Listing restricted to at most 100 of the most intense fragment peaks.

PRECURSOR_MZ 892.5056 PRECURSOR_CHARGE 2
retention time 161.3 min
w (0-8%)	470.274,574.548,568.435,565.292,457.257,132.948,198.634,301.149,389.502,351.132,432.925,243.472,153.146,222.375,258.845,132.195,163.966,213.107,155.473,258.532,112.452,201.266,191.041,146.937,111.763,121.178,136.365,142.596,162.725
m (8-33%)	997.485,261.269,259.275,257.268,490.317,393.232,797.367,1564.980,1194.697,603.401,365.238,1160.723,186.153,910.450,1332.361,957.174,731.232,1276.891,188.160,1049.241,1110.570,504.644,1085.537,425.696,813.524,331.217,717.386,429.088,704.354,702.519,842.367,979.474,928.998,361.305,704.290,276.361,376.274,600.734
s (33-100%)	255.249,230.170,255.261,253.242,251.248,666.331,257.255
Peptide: (tmt)-YASDMLSLALNK(tmt)
Est. probability: 99%
Mods: a TMT 6/10/11-plex tag on the N-terminus and a TMT 6/10/11-plex tag on K12 | Formula: C74[13C]8H136N16[15N]2O23S | Calculated mass: 1782.9956 Da | Bonds covered: 9 of 11 | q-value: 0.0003 | Measured neutral mass: 1782.997 Da | Order taken from the database: A2-D4
Peaks accounted for: y1+ +K(tmt) 376.274; y2+ +N 490.317; y3+ +L 603.401; b1+ +(tmt)-Y 393.232; b4+ +ASD 666.331; b5+ +M 797.367; b6+ +L 910.450; b7+ +S 997.485; b8+ +L 1110.570; b7-H2O+ 979.474; a1+ 365.238; intact tag 230.170

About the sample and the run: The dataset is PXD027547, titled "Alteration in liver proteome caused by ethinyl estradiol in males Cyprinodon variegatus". Species of origin: Cyprinodon variegatus. Cleaved with trypsin. Run on LTQ Orbitrap Elite.